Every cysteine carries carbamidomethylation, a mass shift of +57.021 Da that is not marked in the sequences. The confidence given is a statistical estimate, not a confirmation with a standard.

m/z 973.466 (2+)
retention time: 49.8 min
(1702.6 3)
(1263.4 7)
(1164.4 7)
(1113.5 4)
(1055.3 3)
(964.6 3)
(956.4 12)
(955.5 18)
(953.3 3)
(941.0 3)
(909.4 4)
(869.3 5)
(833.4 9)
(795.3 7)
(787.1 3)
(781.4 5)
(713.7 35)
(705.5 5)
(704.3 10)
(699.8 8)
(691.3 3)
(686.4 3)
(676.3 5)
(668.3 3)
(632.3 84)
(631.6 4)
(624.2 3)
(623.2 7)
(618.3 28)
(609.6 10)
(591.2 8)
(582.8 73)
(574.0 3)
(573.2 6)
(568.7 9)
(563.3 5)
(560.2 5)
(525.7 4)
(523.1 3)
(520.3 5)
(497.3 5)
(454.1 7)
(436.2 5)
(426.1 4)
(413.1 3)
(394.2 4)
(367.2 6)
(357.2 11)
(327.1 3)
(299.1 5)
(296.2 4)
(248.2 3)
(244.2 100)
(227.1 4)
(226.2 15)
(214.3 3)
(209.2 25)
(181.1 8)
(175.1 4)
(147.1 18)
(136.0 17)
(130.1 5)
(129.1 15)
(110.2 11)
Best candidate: HASASHLECGNVYYIPK - 0.99
Mods: only the fixed ones
Chemical formula: C86H128N24O26S
Share of listed intensity explained: 74%
Cleavages seen: 14 of 16
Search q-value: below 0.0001
Peak identities:
ion	m/z
y1	147.1
y2	244.2
y3	357.2
y4	520.3
y9	1113.5
b2	209.2
b3	296.2
b4	367.2
b5	454.1
b6	591.2
b7	704.3
b8	833.4
b10^2	525.7
b11	1164.4
b11^2	582.8
b12	1263.4
b12^2	632.3
b13^2	713.7
b14^2	795.3
b15	1702.6
y1-H2O	129.1
y2-H2O	226.2
y13-H2O^2	781.4
b5-H2O	436.2
b6-H2O	573.2
b7-H2O	686.4
a2	181.1
a5	426.1
a6	563.3
a7	676.3
precursor-H2O^2	964.6
imm(Y)	136.0
b7 iso1	705.5

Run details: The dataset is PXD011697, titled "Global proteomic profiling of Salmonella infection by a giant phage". The material is from Salmonella phage SPN3US. Sample details: material: cells; medium: M9CA medium with glucose. Digestion of the proteins employed trypsin. MS instrument: Orbitrap Fusion Lumos. The fragment scans are low resolution (about ±0.5 m/z).